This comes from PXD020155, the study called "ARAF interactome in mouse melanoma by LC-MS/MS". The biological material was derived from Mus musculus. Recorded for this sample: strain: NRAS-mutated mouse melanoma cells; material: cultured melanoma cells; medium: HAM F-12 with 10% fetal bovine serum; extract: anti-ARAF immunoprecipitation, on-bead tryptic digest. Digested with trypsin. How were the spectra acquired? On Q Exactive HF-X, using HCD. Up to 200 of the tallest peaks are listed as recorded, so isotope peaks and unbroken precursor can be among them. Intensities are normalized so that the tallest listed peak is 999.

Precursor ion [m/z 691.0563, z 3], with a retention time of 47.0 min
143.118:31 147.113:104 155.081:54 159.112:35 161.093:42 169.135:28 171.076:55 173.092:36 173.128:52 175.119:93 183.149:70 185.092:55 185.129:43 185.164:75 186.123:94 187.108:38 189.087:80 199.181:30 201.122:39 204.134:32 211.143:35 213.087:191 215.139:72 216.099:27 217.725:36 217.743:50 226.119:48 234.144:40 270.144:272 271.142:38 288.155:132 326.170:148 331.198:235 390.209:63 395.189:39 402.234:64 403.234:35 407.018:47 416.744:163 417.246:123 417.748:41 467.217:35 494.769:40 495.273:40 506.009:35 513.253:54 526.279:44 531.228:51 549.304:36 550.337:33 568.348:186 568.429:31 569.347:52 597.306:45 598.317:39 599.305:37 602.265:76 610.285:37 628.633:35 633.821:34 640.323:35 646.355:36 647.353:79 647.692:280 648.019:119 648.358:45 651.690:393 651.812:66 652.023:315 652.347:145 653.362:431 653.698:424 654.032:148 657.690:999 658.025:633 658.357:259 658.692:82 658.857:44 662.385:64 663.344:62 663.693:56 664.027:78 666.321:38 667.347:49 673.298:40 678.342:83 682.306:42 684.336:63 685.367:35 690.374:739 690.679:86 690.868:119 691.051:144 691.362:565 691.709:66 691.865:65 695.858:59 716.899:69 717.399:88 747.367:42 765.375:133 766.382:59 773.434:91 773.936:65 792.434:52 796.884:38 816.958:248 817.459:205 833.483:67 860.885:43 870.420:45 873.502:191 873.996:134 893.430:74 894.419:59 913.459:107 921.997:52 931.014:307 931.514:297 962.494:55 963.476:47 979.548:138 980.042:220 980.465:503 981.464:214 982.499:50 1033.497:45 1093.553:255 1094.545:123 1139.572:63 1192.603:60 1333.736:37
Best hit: LPDLSLVENKEHKPGPIGK
Confidence in the match: firm
PTMs: none
Molecular formula: C93H155N25O28
Monoisotopic mass: 2070.1473 Da
Mass error: -0.1 ppm
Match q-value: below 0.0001
Organism: Mus musculus
Order not fixed by the main ion series: E8-E11, H12-K13, P14-P16
Matched peaks: 147.11 y1, 204.13 y2, 159.11 y3^2, 568.35 y6, 833.48 y8, 1333.74 y12, 716.90 y13^2, 773.43 y14^2, 816.96 y15^2, 873.50 y16^2, 931.01 y17^2, 979.55 y18^2, 653.36 y18^3, 211.14 b2, 326.17 b3, 526.28 b5, 186.12 y2-H2O, 187.11 y2-NH3, 922.00 y17-H2O^2, 792.43 b14-NH3^2, 183.15 a2, 685.37 p-NH3^3, 691.05 p^3, 569.35 y6+i, 653.70 y18^3+i, 654.03 y18^3+2i, 717.40 y13^2+i, 773.94 y14^2+i, 817.46 y15^2+i, 874.00 y16^2+i, 931.51 y17^2+i, 980.04 y18^2+i